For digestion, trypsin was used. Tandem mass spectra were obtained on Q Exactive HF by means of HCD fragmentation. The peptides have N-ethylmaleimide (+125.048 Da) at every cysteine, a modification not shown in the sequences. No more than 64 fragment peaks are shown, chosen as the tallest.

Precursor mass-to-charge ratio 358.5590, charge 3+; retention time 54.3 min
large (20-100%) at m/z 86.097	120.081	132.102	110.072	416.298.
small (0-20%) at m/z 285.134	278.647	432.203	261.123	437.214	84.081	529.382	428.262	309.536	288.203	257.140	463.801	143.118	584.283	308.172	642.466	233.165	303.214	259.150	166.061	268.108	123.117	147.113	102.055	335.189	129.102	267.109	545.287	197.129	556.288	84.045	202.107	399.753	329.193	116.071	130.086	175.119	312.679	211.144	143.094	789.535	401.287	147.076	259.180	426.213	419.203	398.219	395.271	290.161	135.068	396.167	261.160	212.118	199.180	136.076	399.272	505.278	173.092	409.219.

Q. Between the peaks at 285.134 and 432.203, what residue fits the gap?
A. It works out to 147.069, which fits phenylalanine (F) (residue mass 147.068).

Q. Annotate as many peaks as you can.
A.
Imm-L/I: 86.097
Imm-F: 120.081
Imm-H: 110.072
y3+: 416.298
b2+: 285.134
b3+: 432.203
Imm-K-NH3: 84.081
y4+: 529.382
y7+++: 309.536
a2+: 257.140
y7++: 463.801
y5+: 642.466
int. FL-CO: 233.165
y2+: 303.214
y1+: 147.113
y1-H2O+: 129.102
b4+: 545.287
y1-NH3+: 130.086
y6+: 789.535
int. HFL: 398.219
y6++: 395.271
int. FL: 261.160
y3-NH3+: 399.272

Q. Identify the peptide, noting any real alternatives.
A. FHFLIIRK - 99%